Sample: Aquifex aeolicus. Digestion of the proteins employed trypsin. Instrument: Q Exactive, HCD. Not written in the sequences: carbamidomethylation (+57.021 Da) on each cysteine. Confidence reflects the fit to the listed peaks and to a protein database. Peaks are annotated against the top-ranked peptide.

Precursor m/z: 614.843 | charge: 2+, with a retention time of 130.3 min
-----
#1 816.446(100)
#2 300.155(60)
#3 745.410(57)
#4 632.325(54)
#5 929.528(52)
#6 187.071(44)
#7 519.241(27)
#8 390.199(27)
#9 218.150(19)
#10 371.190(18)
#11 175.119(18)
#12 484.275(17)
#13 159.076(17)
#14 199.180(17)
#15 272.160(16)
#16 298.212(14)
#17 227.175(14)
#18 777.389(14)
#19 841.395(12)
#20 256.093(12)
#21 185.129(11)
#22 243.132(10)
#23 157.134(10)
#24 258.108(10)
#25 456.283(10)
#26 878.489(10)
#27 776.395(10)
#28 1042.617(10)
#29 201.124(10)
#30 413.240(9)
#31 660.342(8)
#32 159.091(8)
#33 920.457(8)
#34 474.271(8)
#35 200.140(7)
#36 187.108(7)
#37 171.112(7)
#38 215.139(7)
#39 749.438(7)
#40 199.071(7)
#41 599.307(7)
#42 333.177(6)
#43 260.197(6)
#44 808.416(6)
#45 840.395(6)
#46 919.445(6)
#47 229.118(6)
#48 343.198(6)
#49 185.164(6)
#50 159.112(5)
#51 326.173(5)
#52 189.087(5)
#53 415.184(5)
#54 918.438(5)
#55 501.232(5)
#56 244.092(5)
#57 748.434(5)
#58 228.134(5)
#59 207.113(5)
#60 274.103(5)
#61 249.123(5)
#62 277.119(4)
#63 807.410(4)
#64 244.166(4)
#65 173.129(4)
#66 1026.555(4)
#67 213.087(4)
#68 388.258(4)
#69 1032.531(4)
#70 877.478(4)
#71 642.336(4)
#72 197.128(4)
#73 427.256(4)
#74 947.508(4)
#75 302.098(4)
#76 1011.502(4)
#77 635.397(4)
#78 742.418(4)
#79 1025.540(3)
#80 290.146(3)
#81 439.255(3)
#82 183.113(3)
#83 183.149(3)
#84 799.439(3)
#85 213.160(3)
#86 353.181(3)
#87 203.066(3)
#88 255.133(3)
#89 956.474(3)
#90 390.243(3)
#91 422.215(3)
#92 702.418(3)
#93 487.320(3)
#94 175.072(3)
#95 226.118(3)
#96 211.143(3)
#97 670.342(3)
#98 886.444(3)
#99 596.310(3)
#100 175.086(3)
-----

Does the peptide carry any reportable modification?
Nope.

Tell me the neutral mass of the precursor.
1227.671 Da, which is the difference m/z − 1.00728 multiplied by 2.

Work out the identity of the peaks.
| m/z | ion |
|---|---|
| 816.446 | y8+ |
| 300.155 | b3+ |
| 745.410 | y7+ |
| 632.325 | y6+ |
| 929.528 | y9+ |
| 187.071 | b2+ |
| 519.241 | y5+ |
| 390.199 | y4+ |
| 218.150 | y2+ |
| 484.275 | b5+ |
| 159.076 | a2+ |
| 199.180 | internal IL-CO |
| 272.160 | a3+ |
| 298.212 | internal ILA |
| 227.175 | internal IL |
| 185.129 | internal LA |
| 243.132 | internal EI |
| 157.134 | internal LA-CO |
| 456.283 | a5+ |
| 1042.617 | y10+ |
| 201.124 | y2-NH3+ |
| 413.240 | b4+ |
| 200.140 | y2-H2O+ |
| 215.139 | internal EI-CO |
| 333.177 | y3+ |
| 415.184 | internal LEGD |
| 501.232 | y5-H2O+ |
| 244.092 | internal GDA |
| 427.256 | internal EILA |
| 302.098 | internal EGD |

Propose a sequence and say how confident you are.
GEILAILEGDAK - high